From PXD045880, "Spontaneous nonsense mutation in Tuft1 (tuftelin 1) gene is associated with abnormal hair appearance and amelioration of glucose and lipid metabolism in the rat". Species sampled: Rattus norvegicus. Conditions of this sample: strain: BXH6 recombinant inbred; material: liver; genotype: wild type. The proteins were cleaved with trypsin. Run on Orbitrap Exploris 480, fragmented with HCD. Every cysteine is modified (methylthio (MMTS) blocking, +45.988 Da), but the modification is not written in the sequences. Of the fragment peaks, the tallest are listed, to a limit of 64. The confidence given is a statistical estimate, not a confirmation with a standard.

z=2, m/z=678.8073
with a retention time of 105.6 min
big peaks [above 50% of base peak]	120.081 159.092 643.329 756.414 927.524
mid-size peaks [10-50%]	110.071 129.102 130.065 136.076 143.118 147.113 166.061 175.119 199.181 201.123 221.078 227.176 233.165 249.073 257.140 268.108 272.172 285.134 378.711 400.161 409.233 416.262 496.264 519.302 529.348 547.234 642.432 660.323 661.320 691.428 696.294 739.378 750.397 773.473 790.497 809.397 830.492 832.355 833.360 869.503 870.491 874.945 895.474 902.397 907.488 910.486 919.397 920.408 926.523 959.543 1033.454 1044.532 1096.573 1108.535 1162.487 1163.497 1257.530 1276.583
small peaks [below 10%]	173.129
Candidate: VCCEGMLIQLR
Confidence: firm, 99%
Formula: C54H97N15O15S5
Theoretical neutral mass: 1355.5892 Da
Error: +8.0 ppm
Backbone bonds with an ion: 9 of 10
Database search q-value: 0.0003
Protein match: PAT complex subunit CCDC47 (Ccdc47, Q5U2X6)
Taxon: Rattus norvegicus
Precursor neutral mass: 1355.600 Da
Order not fixed by the main ion series: Q9-L10
Peak labels:
y(1)	175.119
a(2)	221.078
b(2)	249.073
y(3)	416.262
y(4)	529.348
y(5)	642.432
y(6)	773.473
y(7)	830.492
y(8)	959.543
y(9)	1108.535
y(10)	1257.530